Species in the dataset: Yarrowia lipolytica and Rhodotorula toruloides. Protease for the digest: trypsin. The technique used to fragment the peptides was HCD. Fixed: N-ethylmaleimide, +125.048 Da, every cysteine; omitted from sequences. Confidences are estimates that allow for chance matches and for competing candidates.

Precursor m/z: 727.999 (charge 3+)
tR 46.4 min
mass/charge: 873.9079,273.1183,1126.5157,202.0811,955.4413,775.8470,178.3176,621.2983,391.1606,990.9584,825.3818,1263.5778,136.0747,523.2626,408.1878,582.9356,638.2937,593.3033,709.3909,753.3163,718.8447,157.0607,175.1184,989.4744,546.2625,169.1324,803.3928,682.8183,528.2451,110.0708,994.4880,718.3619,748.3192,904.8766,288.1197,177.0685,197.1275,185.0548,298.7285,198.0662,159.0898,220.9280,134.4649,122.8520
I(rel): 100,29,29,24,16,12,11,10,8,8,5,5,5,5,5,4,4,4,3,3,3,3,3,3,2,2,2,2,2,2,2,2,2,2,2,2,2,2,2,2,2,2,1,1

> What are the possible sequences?
SNAYPVGETHPYLN(+0.98)DNAYR (confident, 98%)

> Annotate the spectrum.
110.0708	Imm-H
136.0747	Imm-Y
169.1324	internal PV-CO
175.1184	y1
185.0548	b2-NH3
197.1275	internal PV
202.0811	b2
273.1183	b3
288.1197	internal GET
523.2626	y4
621.2983	internal PVGETH
638.2937	y5
682.8183	y11 2+
753.3163	y6
775.8470	y13 2+
825.3818	y14 2+
873.9079	y15 2+
955.4413	y16 2+
990.9584	y17 2+
1126.5157	y9
1263.5778	y10

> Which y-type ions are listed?
y1, y4, y5, y6, y9, y10, y11, y13, y14, y15, y16 and y17.

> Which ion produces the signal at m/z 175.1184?
The ion at m/z 175.1184 is y1, corresponding to the last residue (R), charge 1+.

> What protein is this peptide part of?
Methionine aminopeptidase 2 (RHTO0S_03e09868g, A0A061AMY3, Rhodotorula toruloides), residues 93 to 111; number of other genes with the same peptide: 3.